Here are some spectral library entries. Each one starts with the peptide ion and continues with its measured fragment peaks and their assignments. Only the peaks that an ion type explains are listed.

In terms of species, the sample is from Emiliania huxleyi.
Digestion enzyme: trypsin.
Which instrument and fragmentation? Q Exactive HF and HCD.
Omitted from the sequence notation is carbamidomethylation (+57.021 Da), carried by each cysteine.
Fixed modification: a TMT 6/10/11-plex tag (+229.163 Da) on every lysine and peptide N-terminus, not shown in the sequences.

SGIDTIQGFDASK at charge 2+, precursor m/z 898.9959
120.081 54 Imm-F
230.171 999 whole tag
289.208 55 a1
317.203 106 b1
346.229 27 a2
356.214 13 b2-H2O
374.224 140 b2
376.276 198 y1
459.313 101 a3
463.308 87 y2
487.309 79 b3
534.345 255 y3
584.324 13 b4-H2O
602.335 391 b4
649.370 47 y4
675.388 15 a5
685.372 30 b5-H2O
703.381 75 b5
788.471 16 a6
796.441 11 y5
816.468 52 b6
853.461 47 y6
944.526 54 b7
963.512 12 y7-H2O
964.495 69 y7-NH3
981.520 12 y7
1001.545 14 b8
Probability: 0.99

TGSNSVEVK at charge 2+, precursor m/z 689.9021
202.082 11 internal-SN
230.170 999 whole tag
303.223 120 a1
331.218 167 b1
359.250 28 y1-NH3
376.276 501 y1
388.239 79 b2
447.276 55 a3
475.272 96 b3
475.344 322 y2
561.320 46 a4
571.302 17 b4-H2O
586.376 55 y3-H2O
589.314 164 b4
604.387 158 y3
648.351 103 a5
658.336 56 b5-H2O
676.347 230 b5
680.896 56 parent-H2O²⁺
681.387 71 parent-NH3²⁺
703.456 70 y4
747.420 106 a6
757.405 35 b6-H2O
775.415 120 b6
790.487 62 y5
876.462 58 a7
886.446 20 b7-H2O
887.434 19 b7-NH3
904.458 234 b7
904.530 34 y6
975.531 19 a8
985.516 10 b8-H2O
991.562 10 y7
1003.526 108 b8
1048.585 63 y8
Probability: 0.99

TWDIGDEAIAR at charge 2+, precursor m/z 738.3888
102.055 30 Imm-E
112.087 31 Imm-R-NH3
157.109 40 y1-H2O
157.134 44 internal-AI-CO
158.093 130 y1-NH3
159.092 30 Imm-W
173.056 42 internal-GD
173.092 31 internal-EA-CO
175.119 412 y1
183.077 17 internal-EA-H2O
185.129 40 internal-AI
201.087 84 internal-EA
229.130 118 y2-NH3
230.171 999 whole tag
245.077 42 internal-DE
246.156 45 y2
303.223 179 a1
314.171 13 internal-EAI
331.218 348 b1
342.214 32 y3-NH3
373.136 41 internal-GDEA
430.278 196 y4
489.304 32 a2
517.298 46 b2
541.310 47 y5-H2O
559.321 339 y5
614.315 14 b3-H2O
632.325 448 b3
731.372 37 y7
745.408 48 b4
802.431 53 b5
844.453 184 y8
917.458 155 b6
959.481 13 y9
1046.501 67 b7
1117.535 58 b8
1145.558 18 y10
Probability: 0.99